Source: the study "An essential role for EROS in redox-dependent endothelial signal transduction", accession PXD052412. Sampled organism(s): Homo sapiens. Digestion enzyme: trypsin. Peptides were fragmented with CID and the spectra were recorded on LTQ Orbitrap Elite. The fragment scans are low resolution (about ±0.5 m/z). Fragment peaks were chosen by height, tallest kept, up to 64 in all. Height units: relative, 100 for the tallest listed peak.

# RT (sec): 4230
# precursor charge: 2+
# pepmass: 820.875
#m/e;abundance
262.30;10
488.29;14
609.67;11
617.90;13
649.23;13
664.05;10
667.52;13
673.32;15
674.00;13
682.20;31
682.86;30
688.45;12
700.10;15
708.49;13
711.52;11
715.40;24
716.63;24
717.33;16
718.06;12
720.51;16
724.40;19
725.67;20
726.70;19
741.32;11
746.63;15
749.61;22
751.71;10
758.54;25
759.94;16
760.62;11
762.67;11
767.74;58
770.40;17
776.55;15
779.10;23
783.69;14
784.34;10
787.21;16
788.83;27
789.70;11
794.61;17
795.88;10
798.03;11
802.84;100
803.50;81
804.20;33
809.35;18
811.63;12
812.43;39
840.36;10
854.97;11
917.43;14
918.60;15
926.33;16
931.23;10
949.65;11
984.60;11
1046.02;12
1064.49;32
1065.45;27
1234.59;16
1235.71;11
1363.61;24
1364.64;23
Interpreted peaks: [(724.40, "y7+"), (926.33, "y9+ +SD"), (770.40, "y14++"), (715.40, "b6+"), (917.43, "b8+ +SD"), (1064.49, "b9+ +F"), (1234.59, "b11+ +GL"), (1363.61, "b12+ +E"), (682.20, "b12++"), (776.55, "b14++ +ST"), (784.34, "b7-H2O+"), (1065.45, "b9+ iso1"), (1235.71, "b11+ iso1"), (1364.64, "b12+ iso1")]
Sequences that fit:
- TFSHELSDFGLESTA (confident, 99%)
Elemental formula: C72H105N17O27; Intensity explained: 22%; Backbone bonds with an ion: 7 of 14; Protein: Protein disulfide-isomerase A3 (PDIA3, P30101); Residues: 306-320; Taxon: Homo sapiens